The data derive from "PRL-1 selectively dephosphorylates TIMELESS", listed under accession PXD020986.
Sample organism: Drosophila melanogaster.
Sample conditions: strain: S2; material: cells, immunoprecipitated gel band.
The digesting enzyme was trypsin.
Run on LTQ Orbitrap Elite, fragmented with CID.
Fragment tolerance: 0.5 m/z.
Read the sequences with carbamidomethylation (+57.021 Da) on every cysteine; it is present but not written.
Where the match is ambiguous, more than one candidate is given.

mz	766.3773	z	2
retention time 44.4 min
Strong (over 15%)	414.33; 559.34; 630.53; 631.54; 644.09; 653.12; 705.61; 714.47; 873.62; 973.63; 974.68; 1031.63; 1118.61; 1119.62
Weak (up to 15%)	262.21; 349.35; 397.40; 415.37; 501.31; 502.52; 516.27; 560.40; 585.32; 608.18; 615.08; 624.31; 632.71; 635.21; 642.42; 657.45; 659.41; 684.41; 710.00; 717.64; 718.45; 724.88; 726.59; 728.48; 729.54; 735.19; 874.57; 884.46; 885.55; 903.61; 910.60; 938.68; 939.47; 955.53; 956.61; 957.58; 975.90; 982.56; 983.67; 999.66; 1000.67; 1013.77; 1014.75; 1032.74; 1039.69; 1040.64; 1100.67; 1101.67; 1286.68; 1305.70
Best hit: NLWSGTENAPLSSR (99%)
Elemental formula: C65H102N20O23
Precursor error: -1.7 ppm
Intensity explained: 67%
Bonds covered: 8 of 13
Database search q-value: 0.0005
Taxon: Drosophila melanogaster
Observed mass: 1530.740 Da
Residues the ladder does not order: N1-L2, G5-T6, E7-N8, P10-L11, S13-R14
Fragment ions: 262.21: y(2) +SR | 349.35: y(3) +S | 559.34: y(5) +PL | 630.53: y(6) +A | 873.62: y(8) +EN | 1031.63: y(10) +GT | 1118.61: y(11) +S | 653.12: y(12)^2+ +W | 414.33: b(3) +NLW | 501.31: b(4) +S | 659.41: b(6) +GT | 973.63: b(9) +ENA | 726.59: y(7)-18 | 1013.77: y(10)-18 | 1014.75: y(10)-17 | 1100.67: y(11)-18 | 1286.68: y(12)-18 | 644.09: y(12)-18^2+ | 397.40: b(3)-17 | 642.42: b(6)-17 | 884.46: b(8)-18 | 885.55: b(8)-17 | 955.53: b(9)-18 | 956.61: b(9)-17 or y(9)-18 | 415.37: b(3) isotope | 560.40: y(5) isotope | 874.57: y(8) isotope | 1032.74: y(10) isotope | 1101.67: y(11)-18 isotope | 1119.62: y(11) isotope